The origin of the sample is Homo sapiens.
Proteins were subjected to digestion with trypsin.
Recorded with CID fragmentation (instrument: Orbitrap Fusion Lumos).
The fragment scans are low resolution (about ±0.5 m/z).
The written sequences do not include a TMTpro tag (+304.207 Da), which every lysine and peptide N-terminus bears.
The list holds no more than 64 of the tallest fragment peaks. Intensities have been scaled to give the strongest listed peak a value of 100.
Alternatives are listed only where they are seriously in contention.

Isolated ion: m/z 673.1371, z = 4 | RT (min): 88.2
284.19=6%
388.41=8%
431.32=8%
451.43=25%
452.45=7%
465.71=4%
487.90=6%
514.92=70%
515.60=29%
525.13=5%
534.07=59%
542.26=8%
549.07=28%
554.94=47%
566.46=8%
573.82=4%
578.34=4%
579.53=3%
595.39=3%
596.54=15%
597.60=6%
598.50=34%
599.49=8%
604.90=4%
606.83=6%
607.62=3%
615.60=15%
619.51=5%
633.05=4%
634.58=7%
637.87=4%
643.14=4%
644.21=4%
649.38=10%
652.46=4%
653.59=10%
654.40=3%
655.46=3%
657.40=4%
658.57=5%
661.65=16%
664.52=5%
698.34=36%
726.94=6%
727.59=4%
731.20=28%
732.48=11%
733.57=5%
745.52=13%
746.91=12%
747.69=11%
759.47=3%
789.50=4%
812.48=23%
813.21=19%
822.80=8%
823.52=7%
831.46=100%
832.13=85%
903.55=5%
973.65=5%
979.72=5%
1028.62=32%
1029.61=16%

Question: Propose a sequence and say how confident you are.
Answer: LNSIGNYYKPWFFK (confidence 99%)

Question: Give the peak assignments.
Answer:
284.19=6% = unknown
388.41=8% = unknown
431.32=8% = unknown
451.43=25% = y1
452.45=7% = y1 isotope
465.71=4% = unknown
487.90=6% = unknown
514.92=70% = y5++
515.60=29% = unknown
525.13=5% = unknown
534.07=59% = b7++
542.26=8% = y7+++
549.07=28% = unknown
554.94=47% = unknown
566.46=8% = unknown
573.82=4% = unknown
578.34=4% = unknown
579.53=3% = unknown
595.39=3% = unknown
596.54=15% = y8+++
597.60=6% = unknown
598.50=34% = y2
599.49=8% = y2 isotope
604.90=4% = unknown
606.83=6% = unknown
607.62=3% = unknown
615.60=15% = b8++
619.51=5% = b3
633.05=4% = unknown
634.58=7% = unknown
637.87=4% = unknown
643.14=4% = unknown
644.21=4% = unknown
649.38=10% = unknown
652.46=4% = unknown
653.59=10% = y10+++
654.40=3% = unknown
655.46=3% = unknown
657.40=4% = unknown
658.57=5% = unknown
661.65=16% = unknown
664.52=5% = unknown
698.34=36% = unknown
726.94=6% = unknown
727.59=4% = unknown
731.20=28% = y6++
732.48=11% = b4
733.57=5% = b4 isotope
745.52=13% = y3
746.91=12% = unknown
747.69=11% = unknown
759.47=3% = unknown
789.50=4% = b5
812.48=23% = y7++
813.21=19% = unknown
822.80=8% = unknown
823.52=7% = unknown
831.46=100% = b9++
832.13=85% = unknown
903.55=5% = b6
973.65=5% = unknown
979.72=5% = y10++
1028.62=32% = y5
1029.61=16% = y5 isotope

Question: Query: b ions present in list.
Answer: b3, b4, b5, b6, b7, b8 and b9.